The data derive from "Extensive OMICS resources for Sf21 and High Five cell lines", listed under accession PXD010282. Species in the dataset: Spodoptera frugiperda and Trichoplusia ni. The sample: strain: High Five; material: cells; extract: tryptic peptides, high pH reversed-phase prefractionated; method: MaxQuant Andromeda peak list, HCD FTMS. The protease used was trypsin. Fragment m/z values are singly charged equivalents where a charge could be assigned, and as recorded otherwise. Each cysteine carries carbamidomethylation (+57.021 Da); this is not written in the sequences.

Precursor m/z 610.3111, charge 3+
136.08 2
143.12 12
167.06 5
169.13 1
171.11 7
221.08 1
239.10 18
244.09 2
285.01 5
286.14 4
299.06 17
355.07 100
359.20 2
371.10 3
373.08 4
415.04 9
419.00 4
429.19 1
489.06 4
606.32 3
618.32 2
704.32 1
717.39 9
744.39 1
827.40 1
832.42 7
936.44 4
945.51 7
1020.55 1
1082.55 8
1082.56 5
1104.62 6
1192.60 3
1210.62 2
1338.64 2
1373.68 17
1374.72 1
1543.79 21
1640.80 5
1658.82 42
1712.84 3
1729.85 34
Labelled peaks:
  618.32 y5
  717.39 y6
  359.20 y6^2+
  832.42 y7
  945.51 y8
  1082.56 y9
  1210.62 y10
  1373.68 y11
  1543.79 y13
  1658.82 y14
  1729.85 y15
  171.11 b2
  286.14 b3
  1192.60 y10-18
  1640.80 y14-18
  1712.84 y15-17
  143.12 a2
  244.09 ADG internal
  429.19 YQH internal
  136.08 Y immonium
Peptide: VADGIYQHIDVREEGK [firm]
Modifications: none
Calculated mass: 1827.9115 Da
Share of listed intensity explained: 49%
Stretches of unproven order: G4-I5, R12-K16